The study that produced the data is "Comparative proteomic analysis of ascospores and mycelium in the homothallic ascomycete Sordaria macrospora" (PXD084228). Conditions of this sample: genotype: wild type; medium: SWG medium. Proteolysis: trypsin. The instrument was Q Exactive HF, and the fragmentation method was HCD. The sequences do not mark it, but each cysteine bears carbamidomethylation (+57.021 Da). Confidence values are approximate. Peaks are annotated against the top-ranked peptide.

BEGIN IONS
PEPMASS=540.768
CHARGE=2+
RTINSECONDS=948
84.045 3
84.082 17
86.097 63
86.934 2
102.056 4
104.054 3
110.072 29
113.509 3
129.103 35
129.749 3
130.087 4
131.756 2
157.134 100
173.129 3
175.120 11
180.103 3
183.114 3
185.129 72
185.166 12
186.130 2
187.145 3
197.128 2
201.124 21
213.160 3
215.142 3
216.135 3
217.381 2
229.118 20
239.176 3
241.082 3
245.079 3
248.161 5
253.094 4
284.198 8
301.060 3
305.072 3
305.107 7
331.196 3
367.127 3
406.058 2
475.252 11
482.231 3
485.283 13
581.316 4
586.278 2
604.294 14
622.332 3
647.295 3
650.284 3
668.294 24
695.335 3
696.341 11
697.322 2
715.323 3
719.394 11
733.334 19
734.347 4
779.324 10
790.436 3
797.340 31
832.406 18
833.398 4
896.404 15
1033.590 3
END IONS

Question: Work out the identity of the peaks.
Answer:
y2 +TK 248.161
y4 +SM(+15.99) 482.231
y6 +EG 668.294
y7 +E 797.340
y8 +V 896.404
b2 +AL 185.129
b3 +V 284.198
y1-H2O 129.103
y1-NH3 130.087
y5-CH4SO 475.252
y6-CH4SO 604.294
y6-H2O 650.284
y7-CH4SO 733.334
y7-H2O 779.324
y8-CH4SO 832.406
a2 157.134
internal-LV-CO 185.166
internal-VE-CO 201.124
internal-LV 213.160
internal-VE 229.118
Imm-E-H2O 84.045
Imm-K-NH3 84.082
Imm-L/I 86.097
Imm-E 102.056
Imm-M 104.054
b2 isotope 186.130

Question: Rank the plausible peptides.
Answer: ALVEEGSM(+15.99)TK
Confidence in the match: 99%

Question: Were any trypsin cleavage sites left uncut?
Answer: It has none.

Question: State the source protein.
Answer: Acetyl-CoA hydrolase (SMACR_09176, A0A8S8ZFY2), residues 514 to 523.

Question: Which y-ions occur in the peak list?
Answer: y2, y4, y6, y7 and y8.

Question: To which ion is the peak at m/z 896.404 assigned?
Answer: Assignment for m/z 896.404: y8, i.e. the last 8 residues (VEEGSMTK), charge 1+.